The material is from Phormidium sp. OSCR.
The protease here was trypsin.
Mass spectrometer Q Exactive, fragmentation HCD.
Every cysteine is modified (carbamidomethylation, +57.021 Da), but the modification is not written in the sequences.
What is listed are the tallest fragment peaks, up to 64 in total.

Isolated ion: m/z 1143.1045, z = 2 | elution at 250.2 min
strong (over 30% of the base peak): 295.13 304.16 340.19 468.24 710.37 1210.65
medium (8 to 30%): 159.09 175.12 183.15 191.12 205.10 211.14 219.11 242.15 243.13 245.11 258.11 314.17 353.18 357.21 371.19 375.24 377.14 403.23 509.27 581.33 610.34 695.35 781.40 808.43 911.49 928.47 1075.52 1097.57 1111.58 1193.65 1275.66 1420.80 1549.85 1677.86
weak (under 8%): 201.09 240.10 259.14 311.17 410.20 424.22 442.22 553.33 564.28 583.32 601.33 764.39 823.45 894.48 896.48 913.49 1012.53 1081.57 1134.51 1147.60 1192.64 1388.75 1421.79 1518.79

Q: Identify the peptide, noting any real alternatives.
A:
1. FGVVPTPNVWLPLEQLEAFE (0.90)

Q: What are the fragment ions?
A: 159.09 = imm. W, 205.10 = b2, 295.13 = y2, 304.16 = b3, 311.17 = int. PNV, 314.17 = int. LEA, 340.19 = int. PLE, 353.18 = int. LEQ-H2O, 371.19 = int. LEQ, 375.24 = a4, 403.23 = b4, 410.20 = int. PTPN, 442.22 = int. QLEA, 468.24 = int. PLEQ, 509.27 = int. PTPNV, 581.33 = int. PLEQL, 583.32 = b6-H2O, 601.33 = b6, 695.35 = int. PTPNVW, 710.37 = int. PLEQLE, 911.49 = b9, 1075.52 = y9, 1097.57 = b10, 1192.64 = b11-H2O, 1210.65 = b11

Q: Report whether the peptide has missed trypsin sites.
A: The peptide contains none.

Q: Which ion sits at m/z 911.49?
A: m/z: 911.49 | Ion: b9 | Description: the first 9 residues (FGVVPTPNV), charge 1+

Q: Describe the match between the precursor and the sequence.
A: Compared with the calculated m/z (1143.0963), the error amounts to +7.2 ppm.

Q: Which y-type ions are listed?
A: y2 and y9.